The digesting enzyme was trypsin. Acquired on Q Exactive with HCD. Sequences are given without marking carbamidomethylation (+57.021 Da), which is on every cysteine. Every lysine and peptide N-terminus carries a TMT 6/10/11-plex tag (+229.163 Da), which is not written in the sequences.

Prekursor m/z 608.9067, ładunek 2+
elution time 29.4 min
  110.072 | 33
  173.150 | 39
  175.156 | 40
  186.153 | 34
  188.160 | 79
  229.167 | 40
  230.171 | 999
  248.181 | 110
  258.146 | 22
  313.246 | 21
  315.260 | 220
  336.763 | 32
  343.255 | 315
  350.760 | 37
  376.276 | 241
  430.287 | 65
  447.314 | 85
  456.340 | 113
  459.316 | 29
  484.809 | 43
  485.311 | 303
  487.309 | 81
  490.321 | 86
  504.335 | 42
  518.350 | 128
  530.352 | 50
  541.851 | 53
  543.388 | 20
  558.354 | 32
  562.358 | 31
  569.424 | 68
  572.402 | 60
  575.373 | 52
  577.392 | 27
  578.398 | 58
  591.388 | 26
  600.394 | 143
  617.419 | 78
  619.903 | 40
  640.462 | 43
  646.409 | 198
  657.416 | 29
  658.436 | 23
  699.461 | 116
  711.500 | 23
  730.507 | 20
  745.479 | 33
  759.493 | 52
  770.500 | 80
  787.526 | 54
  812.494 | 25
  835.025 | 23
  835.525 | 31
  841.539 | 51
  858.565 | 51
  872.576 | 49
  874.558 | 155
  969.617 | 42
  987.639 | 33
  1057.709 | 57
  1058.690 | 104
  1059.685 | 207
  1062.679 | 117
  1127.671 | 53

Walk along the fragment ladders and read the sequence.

The precursor ion at m/z 608.9067 carries charge 2+, so its neutral mass is 1215.799 Da.

y series, C-terminal residue first, counted from water plus a proton (19.018):
y1 376.276: +357.258 = K(+229.16)
y2 447.314: +71.038 = A
y3 518.350: +71.036 = A
y4 617.419: +99.069 = V
y5 730.507: +113.088 = L/I
y6 787.526: +57.019 = G
y7 874.558: +87.032 = S
Last y -> MH+ (whole peptide): 342.25 = L/I with the terminal +229.16

The b series is read from the N-terminus and starts from a proton (1.007):
b1 343.255: +342.248 = L/I with the terminal +229.16
b2 430.287: +87.032 = S
b3 487.309: +57.022 = G
b4 600.394: +113.085 = L/I
b5 699.461: +99.067 = V
b6 770.500: +71.039 = A
b7 841.539: +71.039 = A
From the last b ion to the whole peptide (MH+ - H2O): 357.26 = K(+229.16)

The spectrum matches ISGLVAAK, whose calculated mass is 1215.796 Da. Caveat: nothing in these steps tells L from I.

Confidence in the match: confident
Assignments:
tag ion	230.171
internal SGL	258.146
a1	315.260
b1	343.255
y1	376.276
b2	430.287
y2	447.314
a3	459.316
b3	487.309
y3	518.350
a4	572.402
b4	600.394
y4	617.419
b5	699.461
y5	730.507
b6	770.500
y6	787.526
b7	841.539
y7	874.558